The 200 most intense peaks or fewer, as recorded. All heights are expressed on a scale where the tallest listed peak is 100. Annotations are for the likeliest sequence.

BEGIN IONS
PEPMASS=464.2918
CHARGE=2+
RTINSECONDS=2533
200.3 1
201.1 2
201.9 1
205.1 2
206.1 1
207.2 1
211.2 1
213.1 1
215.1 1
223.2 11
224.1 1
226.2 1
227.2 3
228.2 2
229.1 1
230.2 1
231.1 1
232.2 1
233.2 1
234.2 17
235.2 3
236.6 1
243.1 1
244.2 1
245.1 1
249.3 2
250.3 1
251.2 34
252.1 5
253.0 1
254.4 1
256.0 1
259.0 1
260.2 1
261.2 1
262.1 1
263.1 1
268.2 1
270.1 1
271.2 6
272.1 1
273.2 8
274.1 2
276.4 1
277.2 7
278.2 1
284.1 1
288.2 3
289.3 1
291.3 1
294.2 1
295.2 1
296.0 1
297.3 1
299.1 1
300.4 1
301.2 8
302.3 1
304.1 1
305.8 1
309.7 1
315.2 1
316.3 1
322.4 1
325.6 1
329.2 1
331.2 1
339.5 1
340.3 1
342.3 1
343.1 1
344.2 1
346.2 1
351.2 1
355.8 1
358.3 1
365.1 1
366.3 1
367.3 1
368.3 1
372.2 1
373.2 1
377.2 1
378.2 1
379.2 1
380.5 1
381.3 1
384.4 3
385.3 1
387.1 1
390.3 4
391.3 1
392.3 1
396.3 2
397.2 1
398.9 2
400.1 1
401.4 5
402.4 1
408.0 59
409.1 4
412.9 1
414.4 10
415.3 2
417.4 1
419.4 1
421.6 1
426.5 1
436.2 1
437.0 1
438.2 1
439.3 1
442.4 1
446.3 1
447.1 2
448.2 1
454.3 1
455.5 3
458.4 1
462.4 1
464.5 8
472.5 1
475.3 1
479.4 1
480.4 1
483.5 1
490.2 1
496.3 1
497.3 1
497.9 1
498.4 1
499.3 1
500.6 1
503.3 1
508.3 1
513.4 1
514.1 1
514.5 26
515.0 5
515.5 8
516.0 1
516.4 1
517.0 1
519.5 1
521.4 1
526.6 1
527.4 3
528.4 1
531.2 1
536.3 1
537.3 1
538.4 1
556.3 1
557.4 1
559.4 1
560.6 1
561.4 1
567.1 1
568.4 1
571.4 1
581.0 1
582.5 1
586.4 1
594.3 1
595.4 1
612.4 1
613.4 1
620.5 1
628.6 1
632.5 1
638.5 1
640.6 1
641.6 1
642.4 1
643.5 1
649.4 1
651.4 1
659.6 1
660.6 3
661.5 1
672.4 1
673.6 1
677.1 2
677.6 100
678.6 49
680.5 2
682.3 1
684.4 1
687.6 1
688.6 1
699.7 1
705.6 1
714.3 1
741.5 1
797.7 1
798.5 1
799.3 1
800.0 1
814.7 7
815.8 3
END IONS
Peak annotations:
* 677.6 = y5
* 408.0 = y6²⁺
* 678.6 = y5 isotope
* 251.2 = b2
* 514.5 = y4
* 234.2 = b2-NH3
* 223.2 = a2
* 414.4 = b3
* 814.7 = y6
* 401.4 = y3
* 815.8 = y6 isotope
* 527.4 = b4
* 384.4 = y3-NH3
* 660.6 = y5-NH3
* 455.5 = parent-H2O²⁺
* 288.2 = y2
* 396.3 = b3-H2O
* 415.3 = b3 isotope
* 402.4 = y3 isotope
* 661.5 = y5-NH3 isotope
* 385.3 = y3-NH3 isotope
* 397.2 = b3-H2O isotope
* 528.4 = b4 isotope
Best candidate: IHYLILR
Confidence in the match: 0.99
Chemical formula: C45H74N12O9
Precursor mass error: -1.2 ppm
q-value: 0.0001
Observed mass: 926.569 Da
Residues the ladder does not order: L6-R7

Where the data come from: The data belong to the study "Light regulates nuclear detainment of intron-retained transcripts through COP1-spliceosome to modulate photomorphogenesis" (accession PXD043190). The sample was prepared from Arabidopsis thaliana. The sample: genotype: DCS4 overexpression (Flag tag); treatment: immunoprecipitation bait DCS4 (Flag tag). Enzyme: trypsin. Peptides were fragmented with HCD and the spectra were recorded on Orbitrap Fusion. MS2 resolution: low (0.5 m/z tolerance).